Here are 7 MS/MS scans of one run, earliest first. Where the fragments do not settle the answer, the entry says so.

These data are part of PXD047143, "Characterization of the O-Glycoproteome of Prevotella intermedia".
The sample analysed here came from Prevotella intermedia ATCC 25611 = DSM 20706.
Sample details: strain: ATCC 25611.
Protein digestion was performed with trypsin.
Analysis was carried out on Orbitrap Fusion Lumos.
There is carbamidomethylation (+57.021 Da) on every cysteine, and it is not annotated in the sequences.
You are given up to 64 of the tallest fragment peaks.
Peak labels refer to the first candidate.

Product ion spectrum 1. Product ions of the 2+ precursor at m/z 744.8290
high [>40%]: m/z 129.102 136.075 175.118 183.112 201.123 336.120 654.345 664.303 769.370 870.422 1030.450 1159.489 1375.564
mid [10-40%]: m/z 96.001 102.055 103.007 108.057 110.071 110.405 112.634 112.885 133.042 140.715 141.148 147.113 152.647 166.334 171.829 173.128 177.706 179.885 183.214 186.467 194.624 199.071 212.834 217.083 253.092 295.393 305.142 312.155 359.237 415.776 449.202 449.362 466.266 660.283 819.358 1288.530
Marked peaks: 147.113: y1; 466.266: y4; 654.345: y6; 769.370: y7; 870.422: y8; 1030.450: y9; 1159.489: y10; 1288.530: y11; 1375.564: y12; 201.123: b2; 129.102: y1-H2O; 183.112: b2-H2O; 312.155: b3-H2O; 173.128: a2; 199.071: int(SE-H2O); 217.083: int(SE); 102.055: immonium E; 133.042: immonium C(cam)
Ranked matches: {"LSEECTDTSFTAK": "99%"}

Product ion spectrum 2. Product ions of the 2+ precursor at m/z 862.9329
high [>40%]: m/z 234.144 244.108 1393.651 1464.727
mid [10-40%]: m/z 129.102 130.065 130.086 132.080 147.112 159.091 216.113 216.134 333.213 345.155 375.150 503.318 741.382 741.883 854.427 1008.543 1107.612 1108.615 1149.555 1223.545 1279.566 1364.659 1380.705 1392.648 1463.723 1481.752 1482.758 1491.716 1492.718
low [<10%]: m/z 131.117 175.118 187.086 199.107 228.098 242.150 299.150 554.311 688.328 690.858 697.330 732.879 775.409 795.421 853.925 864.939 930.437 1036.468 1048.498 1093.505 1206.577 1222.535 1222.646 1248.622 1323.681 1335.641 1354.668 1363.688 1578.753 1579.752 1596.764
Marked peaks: 147.112: y1; 234.144: y2; 333.213: y3; 503.318: y5; 795.421: y7; 1008.543: y9; 1107.612: y10; 554.311: y10++; 1222.646: y11; 1323.681: y12; 1380.705: y13; 690.858: y13++; 1481.752: y14; 741.382: y14++; 244.108: b2; 345.155: b3; 930.437: b9; 1093.505: b10; 1222.535: b11; 1279.566: b12; 1392.648: b13; 1491.716: b14; 1578.753: b15; 129.102: y1-H2O; 130.086: y1-NH3; 216.134: y2-H2O; 1363.688: y13-NH3; 1464.727: y14-NH3; 216.113: a2; 1364.659: a13; 1463.723: a14; 853.925: prec-H2O++; 854.427: prec-NH3++; 375.150: int(TGTD); 159.091: immonium W; 741.883: y14++ iso1; 1108.615: y10 iso1; 1223.545: b11 iso1; 1393.651: b13 iso1; 1482.758: y14 iso1; 1492.718: b14 iso1; 1579.752: b15 iso1
Ranked matches: {"GWTGTDVGRYEGLVSK": "99%"}

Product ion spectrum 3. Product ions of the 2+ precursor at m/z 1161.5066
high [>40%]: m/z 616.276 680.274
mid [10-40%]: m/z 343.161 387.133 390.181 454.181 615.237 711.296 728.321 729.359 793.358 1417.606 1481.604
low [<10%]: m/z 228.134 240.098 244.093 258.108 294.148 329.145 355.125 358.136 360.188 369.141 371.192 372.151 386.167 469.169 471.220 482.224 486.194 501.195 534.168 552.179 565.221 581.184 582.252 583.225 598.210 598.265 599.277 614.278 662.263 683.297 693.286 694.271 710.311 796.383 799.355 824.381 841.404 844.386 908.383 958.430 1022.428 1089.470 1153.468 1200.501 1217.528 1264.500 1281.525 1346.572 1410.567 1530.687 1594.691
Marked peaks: 294.148: y2; 454.181: y3; 583.225: y4; 680.274: y5; 793.358: y6; 908.383: y7; 1022.428: y8; 1153.468: y9; 1281.525: y10; 1410.567: y11; 1481.604: y12; 1594.691: y13; 228.134: b2; 343.161: b3; 471.220: b4; 599.277: b5; 728.321: b6; 841.404: b7; 390.181: y3-CH4SO; 616.276: y5-CH4SO; 662.263: y5-H2O; 729.359: y6-CH4SO; 844.386: y7-CH4SO; 958.430: y8-CH4SO; 1089.470: y9-CH4SO; 1217.528: y10-CH4SO; 1264.500: y10-NH3; 1346.572: y11-CH4SO; 1417.606: y12-CH4SO; 1530.687: y13-CH4SO; 582.252: b5-NH3; 710.311: b6-H2O; 711.296: b6-NH3; 824.381: b7-NH3; 240.098: int(QE-H2O); 244.093: int(DQ); 258.108: int(QE); 329.145: int(AEQ); 358.136: int(NDQ); 371.192: int(QEI); 372.151: int(DQQ); 386.167: int(QQE); 387.133: int(PEC); 486.194: int(NDQQ); 501.195: int(DQQE); 534.168: int(PECM[Oxidation])
Ranked matches: {"INDQQEIAEQMNDLPECM[Oxidation]K": "99%"}

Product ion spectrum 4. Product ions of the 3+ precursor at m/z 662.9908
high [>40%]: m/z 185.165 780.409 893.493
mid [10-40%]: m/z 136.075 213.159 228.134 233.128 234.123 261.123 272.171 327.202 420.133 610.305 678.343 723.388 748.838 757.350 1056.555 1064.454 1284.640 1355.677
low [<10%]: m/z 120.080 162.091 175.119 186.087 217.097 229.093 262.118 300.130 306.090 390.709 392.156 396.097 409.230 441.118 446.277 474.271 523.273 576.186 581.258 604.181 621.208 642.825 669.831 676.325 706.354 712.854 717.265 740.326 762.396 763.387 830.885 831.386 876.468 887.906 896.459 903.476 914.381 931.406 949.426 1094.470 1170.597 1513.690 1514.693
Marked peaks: 780.409: y6; 390.709: y6++; 893.493: y7; 1094.470: b9; 762.396: y6-H2O; 763.387: y6-NH3; 876.468: y7-NH3; 120.080: immonium F; 136.075: immonium Y
Ranked matches: {"IMFETDDIELVYEELK": "60%", "another sequence or form": "40%"}

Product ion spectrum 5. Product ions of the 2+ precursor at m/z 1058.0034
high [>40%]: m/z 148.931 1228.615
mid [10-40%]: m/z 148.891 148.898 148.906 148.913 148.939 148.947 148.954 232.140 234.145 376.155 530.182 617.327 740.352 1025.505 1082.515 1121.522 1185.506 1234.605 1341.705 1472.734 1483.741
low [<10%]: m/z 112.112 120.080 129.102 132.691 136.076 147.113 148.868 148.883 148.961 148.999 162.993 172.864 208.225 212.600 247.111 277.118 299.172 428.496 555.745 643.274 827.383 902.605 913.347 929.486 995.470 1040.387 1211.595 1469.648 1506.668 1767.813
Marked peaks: 147.113: y1; 234.145: y2; 1483.741: y13; 247.111: b2; 376.155: b3; 1469.648: b12; 129.102: y1-H2O; 120.080: immonium F; 136.076: immonium Y
Ranked matches: {"VM[Oxidation]EQQPTSFQNYAEVLSK": "90%"}

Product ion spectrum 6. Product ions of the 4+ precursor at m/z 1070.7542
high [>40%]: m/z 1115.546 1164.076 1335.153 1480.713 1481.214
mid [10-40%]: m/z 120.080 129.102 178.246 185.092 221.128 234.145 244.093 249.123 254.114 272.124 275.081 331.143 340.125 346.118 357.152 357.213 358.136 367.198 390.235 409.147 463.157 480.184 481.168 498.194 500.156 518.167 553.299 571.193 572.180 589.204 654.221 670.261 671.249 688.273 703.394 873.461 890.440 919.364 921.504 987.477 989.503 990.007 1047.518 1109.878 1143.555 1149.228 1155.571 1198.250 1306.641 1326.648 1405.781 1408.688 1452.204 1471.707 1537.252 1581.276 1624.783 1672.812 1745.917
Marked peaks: 234.145: y2; 390.235: y4; 553.299: y5; 921.504: y9; 1405.781: y13; 703.394: y13++; 1745.917: y16; 873.461: y16++; 989.503: y18++; 1115.546: y20++; 1164.076: y21++; 1306.641: y24++; 1335.153: y25++; 890.440: y25+++; 1408.688: y26++; 1452.204: y27++; 1480.713: y28++; 987.477: y28+++; 1537.252: y29++; 1672.812: y32++; 1149.228: y33+++; 1198.250: y34+++; 244.093: b2; 358.136: b3; 518.167: b4; 589.204: b5; 688.273: b6; 129.102: y1-H2O; 1155.571: y21-NH3++; 1326.648: y25-NH3++; 1471.707: y28-H2O++; 340.125: b3-H2O; 500.156: b4-H2O; 571.193: b5-H2O; 572.180: b5-NH3; 670.261: b6-H2O; 671.249: b6-NH3; 919.364: b8-NH3; 185.092: int(PS); 221.128: int(FT-CO); 249.123: int(FT); 254.114: int(PSS-H2O); 272.124: int(PSS); 275.081: int(NC); 331.143: int(CAV); 346.118: int(NCA); 120.080: immonium F; 990.007: y18++ iso1; 1481.214: y28++ iso1
Ranked matches: {"ENNCAVFTPSSIGSFGPSTPHDMTPQDTVQRPGTIYGVSK": "99%"}

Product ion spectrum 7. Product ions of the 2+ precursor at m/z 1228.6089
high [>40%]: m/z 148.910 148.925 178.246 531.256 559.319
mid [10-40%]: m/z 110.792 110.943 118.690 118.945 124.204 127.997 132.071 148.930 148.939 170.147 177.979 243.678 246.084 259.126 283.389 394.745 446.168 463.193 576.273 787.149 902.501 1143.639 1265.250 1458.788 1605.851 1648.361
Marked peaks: 559.319: y6; 902.501: y9; 1143.639: y11; 1458.788: y14; 1605.851: y15; 463.193: b5; 576.273: b6; 446.168: b5-NH3
Ranked matches: {"AGGYNIQM[Oxidation]FSDILQTEIAAAAQK": "90%"}